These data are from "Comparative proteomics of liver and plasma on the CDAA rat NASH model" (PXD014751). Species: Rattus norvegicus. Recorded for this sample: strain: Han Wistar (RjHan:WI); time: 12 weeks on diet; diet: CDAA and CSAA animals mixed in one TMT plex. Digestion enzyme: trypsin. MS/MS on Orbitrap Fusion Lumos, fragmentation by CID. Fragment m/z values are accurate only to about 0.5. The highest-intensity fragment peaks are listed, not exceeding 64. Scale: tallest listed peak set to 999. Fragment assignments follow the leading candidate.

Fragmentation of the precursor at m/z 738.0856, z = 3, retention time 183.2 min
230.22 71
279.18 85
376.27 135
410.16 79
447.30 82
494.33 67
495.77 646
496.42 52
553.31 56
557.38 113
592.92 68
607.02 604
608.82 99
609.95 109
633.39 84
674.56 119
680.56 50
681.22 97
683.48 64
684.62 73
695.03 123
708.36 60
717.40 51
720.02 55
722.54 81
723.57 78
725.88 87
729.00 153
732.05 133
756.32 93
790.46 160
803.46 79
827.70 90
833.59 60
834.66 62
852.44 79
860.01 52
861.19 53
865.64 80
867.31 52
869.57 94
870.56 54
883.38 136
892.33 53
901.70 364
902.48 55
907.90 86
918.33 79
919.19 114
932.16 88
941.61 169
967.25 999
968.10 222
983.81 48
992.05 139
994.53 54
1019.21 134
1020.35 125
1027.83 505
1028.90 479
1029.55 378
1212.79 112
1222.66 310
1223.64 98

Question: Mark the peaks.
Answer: 376.27: y1 | 447.30: y2 | 633.39: y3 | 495.77: y4^2 | 553.31: y5^2 | 609.95: y6^2 | 674.56: y7^2 | 803.46: y9^2 | 860.01: y10^2 | 941.61: y11^2 | 494.33: b2 | 865.64: b5 | 994.53: b6 | 1222.66: b8 | 790.46: b9^2 | 883.38: b10^2 | 919.19: b11^2 | 708.36: a4 | 732.05: p-H2O^3 | 1223.64: b8 iso1

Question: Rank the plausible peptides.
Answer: [TMT6plex]-TYLEEELDK[TMT6plex]WAK[TMT6plex]
Match confidence: firm, 99%

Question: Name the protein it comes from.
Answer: Kynureninase (Kynu, P70712), residues 85 to 96.

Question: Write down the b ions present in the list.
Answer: b2, b5, b6, b8, b9, b10 and b11.

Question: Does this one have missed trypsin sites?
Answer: 1, on the C-terminal side of K9.